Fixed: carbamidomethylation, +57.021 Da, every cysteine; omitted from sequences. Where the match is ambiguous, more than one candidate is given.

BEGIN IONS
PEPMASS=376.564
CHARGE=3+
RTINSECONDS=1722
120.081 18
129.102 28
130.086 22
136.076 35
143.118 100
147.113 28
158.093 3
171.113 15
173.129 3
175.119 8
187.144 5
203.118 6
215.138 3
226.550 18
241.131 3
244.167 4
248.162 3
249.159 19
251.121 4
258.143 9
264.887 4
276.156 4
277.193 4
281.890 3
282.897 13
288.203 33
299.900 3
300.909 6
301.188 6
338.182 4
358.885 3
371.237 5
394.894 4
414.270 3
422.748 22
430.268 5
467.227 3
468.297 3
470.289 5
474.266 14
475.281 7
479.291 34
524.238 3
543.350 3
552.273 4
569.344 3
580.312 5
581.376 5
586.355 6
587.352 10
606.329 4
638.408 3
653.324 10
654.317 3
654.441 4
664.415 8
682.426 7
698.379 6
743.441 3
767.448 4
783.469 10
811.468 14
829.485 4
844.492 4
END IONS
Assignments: 129.102 = y1-H2O | 130.086 = y1-NH3 | 143.118 = a2 | 147.113 = y1 | 171.113 = b2 | 258.143 = y2-H2O | 276.156 = y2 | 422.748 = y7++ | 468.297 = int. LTRP | 470.289 = y8-H2O++ | 479.291 = y8++ | 743.441 = y6 | 844.492 = y7
Peptide call: GLLTRPLTEK
Confidence: near certain
Modified residues: none
Elemental formula: C50H90N14O15
Calculated monoisotopic mass: 1126.6710 Da
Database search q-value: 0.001
Source protein: NADP-dependent oxidoreductase domain-containing protein (FOMPIDRAFT_1054845, S8EYW1)
Residues: 243-252
Precursor neutral mass: 1126.670 Da
Residues the ladder does not order: G1-L2, R5-T8
Further peaks fit a co-eluting peptide: KTSIIATIGPK, 3+, precursor 376.91. Ions: 244.167 = y2 | 301.188 = y3 | 414.270 = y4 | 430.268 = b4 | 543.350 = b5 | 586.355 = y6

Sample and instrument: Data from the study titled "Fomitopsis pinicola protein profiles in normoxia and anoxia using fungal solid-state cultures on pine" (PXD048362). The sample derives from Fomitopsis pinicola. Cleavage enzyme: trypsin. Instrument used: Orbitrap Exploris 480.